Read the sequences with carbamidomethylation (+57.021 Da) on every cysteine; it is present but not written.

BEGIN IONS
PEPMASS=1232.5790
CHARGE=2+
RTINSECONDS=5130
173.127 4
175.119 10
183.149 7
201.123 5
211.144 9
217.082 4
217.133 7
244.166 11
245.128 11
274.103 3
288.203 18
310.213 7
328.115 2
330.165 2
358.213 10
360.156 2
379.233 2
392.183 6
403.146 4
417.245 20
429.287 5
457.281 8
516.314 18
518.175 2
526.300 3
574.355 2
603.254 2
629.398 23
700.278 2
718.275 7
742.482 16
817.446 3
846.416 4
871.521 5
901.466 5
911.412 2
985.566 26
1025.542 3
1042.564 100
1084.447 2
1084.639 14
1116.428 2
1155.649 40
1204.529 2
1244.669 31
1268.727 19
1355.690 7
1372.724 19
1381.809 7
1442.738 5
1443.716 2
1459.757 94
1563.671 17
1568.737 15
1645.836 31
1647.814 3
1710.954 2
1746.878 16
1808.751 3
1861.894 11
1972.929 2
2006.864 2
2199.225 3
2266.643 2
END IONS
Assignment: SLSGEEDTWSQCVNELLVELR, 90%
Theoretical neutral mass: 2463.1588 Da; Intensity explained: 51%; Backbone bonds with an ion: 15 of 20; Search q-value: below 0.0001; Measured neutral mass: 2463.143 Da; Residues the ladder does not order: S1-L2, S3-D7
Fragment ions: 173.13 = a2, 175.12 = y1, 201.12 = b2, 217.08 = int DT, 274.10 = int SGE, 288.20 = y2, 403.15 = int SGEE, 417.25 = y3, 516.31 = y4, 629.40 = y5, 700.28 = b7-H2O, 742.48 = y6, 871.52 = y7, 985.57 = y8, 1084.64 = y9, 1244.67 = y10, 1355.69 = y11-NH3, 1372.72 = y11, 1442.74 = y12-NH3, 1459.76 = y12, 1645.84 = y13, 1746.88 = y14, 1972.93 = y16-H2O
Likely also present: FPIVSIEDPFDQDDWETWPK/2 at m/z 1232.57, with 244.17 = y2, 245.13 = b2, 358.21 = b3, 457.28 = b4, 846.42 = y6, 901.47 = b8, 1204.53 = y9, 1563.67 = y12

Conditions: The biological material was derived from Schistosoma mansoni. Conditions of this sample: material: esophageal fragment; time: adult, 45 days after mouse infection. Proteins were digested with trypsin.